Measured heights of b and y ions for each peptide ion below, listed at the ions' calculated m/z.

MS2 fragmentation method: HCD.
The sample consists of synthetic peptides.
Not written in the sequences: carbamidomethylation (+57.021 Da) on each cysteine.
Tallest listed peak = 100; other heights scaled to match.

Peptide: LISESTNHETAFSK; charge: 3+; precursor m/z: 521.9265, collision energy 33
147.113 31.0% [y1]
227.175 21.2% [b2]
234.145 11.3% [y2]
381.213 8.3% [y3]
452.250 4.4% [y4]
467.225 6.6% [y8(2+)]
553.298 8.0% [y5]
561.265 27.4% [y10(2+)]
669.302 100.0% [y12(2+)]
682.341 13.0% [y6]
725.844 19.4% [y13(2+)]
819.400 6.9% [y7]
1034.490 6.9% [y9]
1121.522 6.8% [y10]

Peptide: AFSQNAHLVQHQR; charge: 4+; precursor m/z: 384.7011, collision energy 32
175.119 28.7% [y1]
219.113 15.2% [b2]
220.622 11.7% [y3(2+)]
284.651 1.1% [y4(2+)]
303.178 36.1% [y2]
306.507 5.3% [y7(3+)]
330.186 0.9% [y8(3+)]
334.185 7.5% [y5(2+)]
390.727 10.0% [y6(2+)]
439.897 3.2% [y11(3+)]
440.236 65.9% [y3]
459.257 71.1% [y7(2+)]
494.775 20.9% [y8(2+)]
551.797 38.0% [y9(2+)]
568.295 83.2% [y4]
615.826 5.6% [y10(2+)]
659.342 22.1% [y11(2+)]
667.363 100.0% [y5]
780.448 83.1% [y6]
917.506 22.7% [y7]
988.544 5.9% [y8]
1102.586 3.5% [y9]

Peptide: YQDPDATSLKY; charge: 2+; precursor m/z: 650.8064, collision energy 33
182.081 30.0% [y1]
292.129 50.7% [b2]
310.176 55.7% [y2]
407.156 31.4% [b3]
423.260 10.5% [y3]
447.732 12.7% [y8(2+)]
510.292 14.1% [y4]
611.340 10.6% [y5]
682.377 10.2% [y6]
797.404 9.9% [y7]
894.457 100.0% [y8]
1009.484 61.9% [y9]
1137.542 5.5% [y10]

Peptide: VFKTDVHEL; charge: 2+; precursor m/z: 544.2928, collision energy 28
132.102 2.7% [y1]
247.144 24.1% [b2]
261.145 6.1% [y2]
375.239 3.9% [b3]
398.203 28.7% [y3]
414.224 24.4% [b7(2+)]
421.224 65.0% [y7(2+)]
476.287 5.1% [b4]
478.745 39.7% [b8(2+)]
494.759 61.5% [y8(2+)]
497.272 24.8% [y4]
591.314 17.8% [b5]
612.299 14.4% [y5]
690.382 9.1% [b6]
713.346 75.6% [y6]
827.441 19.9% [b7]
841.441 100.0% [y7]
988.510 22.6% [y8]

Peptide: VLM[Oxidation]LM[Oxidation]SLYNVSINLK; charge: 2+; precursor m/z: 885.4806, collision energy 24
147.113 13.0% [y1]
213.160 15.1% [b2]
260.197 15.6% [y2]
360.195 72.0% [b3]
374.240 55.9% [y3]
473.279 24.9% [b4]
487.324 24.1% [y4]
574.356 87.9% [y5]
620.315 42.5% [b5]
649.345 2.4% [y11(2+)]
673.424 22.3% [y6]
705.887 6.2% [y12(2+)]
707.347 14.4% [b6]
779.404 74.6% [y13(2+)]
787.467 54.4% [y7]
820.431 22.1% [b7]
835.946 22.7% [y14(2+)]
950.531 100.0% [y8]
983.494 18.1% [b8]
1063.615 35.0% [y9]
1097.537 9.3% [b9]
1150.647 92.3% [y10]
1196.605 42.2% [b10]
1283.637 7.9% [b11]
1297.682 58.7% [y11]
1396.721 2.6% [b12]
1410.766 64.4% [y12]
1510.764 3.1% [b13]
1557.802 10.2% [y13]
1623.849 3.7% [b14]

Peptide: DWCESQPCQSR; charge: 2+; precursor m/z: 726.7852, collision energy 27
175.119 2.6% [y1]
262.151 6.4% [y2]
302.114 20.1% [b2]
324.150 0.4% [y5(2+)]
390.210 3.3% [y3]
462.144 15.5% [b3]
550.240 3.4% [y4]
576.232 9.4% [y9(2+)]
591.187 6.3% [b4]
647.293 100.0% [y5]
669.272 0.7% [y10(2+)]
678.219 4.1% [b5]
775.352 15.1% [y6]
806.277 3.0% [b6]
862.384 36.2% [y7]
903.330 0.2% [b7]
991.426 27.8% [y8]
1151.457 26.2% [y9]

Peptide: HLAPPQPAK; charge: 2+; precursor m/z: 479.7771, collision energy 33
147.113 37.9% [y1]
210.124 1.5% [b4(2+)]
218.150 13.7% [y2]
251.150 86.1% [b2]
258.650 6.8% [b5(2+)]
315.203 81.0% [y3]
319.187 4.8% [y6(2+)]
322.187 26.5% [b3]
322.679 8.2% [b6(2+)]
419.240 18.9% [b4]
516.293 4.8% [b5]
540.314 18.4% [y5]
637.367 100.0% [y6]
644.352 45.7% [b6]
708.404 70.4% [y7]
812.441 5.9% [b8]
821.488 17.9% [y8]

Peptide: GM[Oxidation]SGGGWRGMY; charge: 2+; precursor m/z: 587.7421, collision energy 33
182.081 14.8% [y1]
205.064 30.6% [b2]
292.096 6.9% [b3]
313.122 1.5% [y2]
349.118 0.9% [b4]
385.176 0.7% [y6(2+)]
403.174 0.6% [b8(2+)]
406.139 0.6% [b5]
413.687 0.6% [y7(2+)]
431.685 0.6% [b9(2+)]
442.198 0.6% [y8(2+)]
485.714 0.6% [y9(2+)]
526.244 7.8% [y4]
559.231 0.6% [y10(2+)]
712.324 6.2% [y5]
769.345 12.8% [y6]
805.341 1.8% [b8]
826.366 22.1% [y7]
862.362 2.1% [b9]
883.388 41.1% [y8]
970.420 100.0% [y9]
993.403 2.6% [b10]